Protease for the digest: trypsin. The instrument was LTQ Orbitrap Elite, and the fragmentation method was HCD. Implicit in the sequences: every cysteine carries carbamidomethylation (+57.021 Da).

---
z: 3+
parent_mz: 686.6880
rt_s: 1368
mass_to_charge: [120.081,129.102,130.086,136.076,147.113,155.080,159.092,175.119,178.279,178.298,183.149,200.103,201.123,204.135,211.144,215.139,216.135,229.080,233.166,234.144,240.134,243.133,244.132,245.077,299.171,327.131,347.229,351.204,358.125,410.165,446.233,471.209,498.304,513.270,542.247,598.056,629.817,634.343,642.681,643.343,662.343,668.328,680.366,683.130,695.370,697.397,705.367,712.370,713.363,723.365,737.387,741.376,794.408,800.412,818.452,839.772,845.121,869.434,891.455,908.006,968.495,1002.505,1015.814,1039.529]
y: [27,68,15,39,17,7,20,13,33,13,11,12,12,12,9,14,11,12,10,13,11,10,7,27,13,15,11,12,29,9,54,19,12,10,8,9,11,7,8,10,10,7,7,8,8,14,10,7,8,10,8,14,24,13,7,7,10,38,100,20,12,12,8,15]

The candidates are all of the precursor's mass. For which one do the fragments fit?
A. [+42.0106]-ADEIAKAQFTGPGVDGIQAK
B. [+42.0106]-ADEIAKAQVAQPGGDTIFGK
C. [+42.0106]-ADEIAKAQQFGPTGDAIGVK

Choose B, [+42.0106]-ADEIAKAQVAQPGGDTIFGK.

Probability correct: 99%
Interpreted peaks:
891.455: y(9)
129.102: y(1)-H2O
446.233: y(9)^2
869.434: b(8)
358.125: b(3)
120.081: imm(F)
245.077: int(DE)
794.408: y(8)
471.209: b(4)
147.113: y(1)
327.131: int(PGGD)
1039.529: b(10)
130.086: y(1)-NH3
215.139: int(TI)
741.376: b(7)
299.171: int(AQV)
351.204: y(3)
1002.505: y(10)-NH3
200.103: int(AQ)
968.495: b(9)
229.080: b(2)
204.135: y(2)
243.133: int(EI)
723.365: b(7)-H2O
662.343: y(6)-H2O
542.247: b(5)
737.387: y(7)
680.366: y(6)
155.080: int(PG)